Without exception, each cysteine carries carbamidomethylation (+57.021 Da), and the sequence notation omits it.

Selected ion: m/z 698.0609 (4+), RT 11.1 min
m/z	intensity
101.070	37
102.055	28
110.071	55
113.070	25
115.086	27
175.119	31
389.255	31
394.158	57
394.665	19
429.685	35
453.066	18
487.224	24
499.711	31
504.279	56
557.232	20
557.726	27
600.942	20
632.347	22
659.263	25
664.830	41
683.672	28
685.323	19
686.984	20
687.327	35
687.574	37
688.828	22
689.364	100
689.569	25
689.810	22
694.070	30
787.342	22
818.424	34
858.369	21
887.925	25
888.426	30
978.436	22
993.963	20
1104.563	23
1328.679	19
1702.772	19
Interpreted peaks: y1 +R 175.119 | y3 +TI 389.255 | y4 +D 504.279 | y5 +Q 632.347 | y6 +G 689.364 | y12²⁺ 664.830 | y18-NH3²⁺ 978.436 | b9-NH3²⁺ 499.711 | a1 101.070 | E immonium 102.055 | H immonium 110.071
Candidate: QGSHYDQAQDSSRHSASQEGQDTIR isolated at M+1 [55%]

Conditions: This one is from Homo sapiens. enzyme=trypsin. Fragmentation was done with HCD.